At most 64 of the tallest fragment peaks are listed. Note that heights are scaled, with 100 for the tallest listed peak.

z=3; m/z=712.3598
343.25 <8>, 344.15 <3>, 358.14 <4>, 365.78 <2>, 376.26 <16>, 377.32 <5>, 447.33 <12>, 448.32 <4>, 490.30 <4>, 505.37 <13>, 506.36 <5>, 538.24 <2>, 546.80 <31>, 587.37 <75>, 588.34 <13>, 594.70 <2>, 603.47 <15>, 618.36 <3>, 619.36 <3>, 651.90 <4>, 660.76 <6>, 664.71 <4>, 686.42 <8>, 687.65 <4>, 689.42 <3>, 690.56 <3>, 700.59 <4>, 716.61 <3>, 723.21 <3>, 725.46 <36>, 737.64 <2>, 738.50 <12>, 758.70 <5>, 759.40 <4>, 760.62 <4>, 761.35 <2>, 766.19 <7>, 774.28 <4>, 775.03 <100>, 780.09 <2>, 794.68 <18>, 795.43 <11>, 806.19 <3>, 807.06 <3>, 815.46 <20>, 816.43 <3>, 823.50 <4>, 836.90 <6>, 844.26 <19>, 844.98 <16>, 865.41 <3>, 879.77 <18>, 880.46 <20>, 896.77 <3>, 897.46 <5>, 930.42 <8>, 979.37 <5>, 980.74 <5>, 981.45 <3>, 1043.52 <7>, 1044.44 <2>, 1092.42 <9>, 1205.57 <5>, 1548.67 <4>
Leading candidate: [TMT6plex]-GSMSDSANILDEVPFPAR
Est. probability: 0.99
Theoretical neutral mass: 2134.0568 Da; Matched intensity: 62%; Backbone bonds with an ion: 10 of 17; Species: Homo sapiens; Order not shown by the fragments: G1-M3, S4-A7, P16-R18
Annotation:
  775.03 b13^2+
  587.37 y5
  725.46 b12^2+
  546.80 b9^2+
  815.46 y7
  603.47 b10^2+
  588.34 y5 13C
  505.37 b3
  1092.42 b9
  930.42 y8
  686.42 y6
  343.25 y3
  1043.52 y9
  660.76 b11^2+
  979.37 b8
  1205.57 b10
  506.36 b3 13C
  823.50 b14^2+
  1548.67 b13
  490.30 y4
  651.90 b11-H2O^2+
  689.42 b5-H2O
  816.43 y7 13C
  865.41 b7
  807.06 y15-H2O^2+
  1044.44 y9 13C

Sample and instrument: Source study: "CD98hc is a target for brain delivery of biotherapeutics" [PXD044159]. organism=Homo sapiens. Enzyme used for proteolysis: trypsin. The fragmentation method was CID, and the measurements were made on Orbitrap Fusion. Low-resolution MS/MS; allow 0.5 m/z on fragment masses.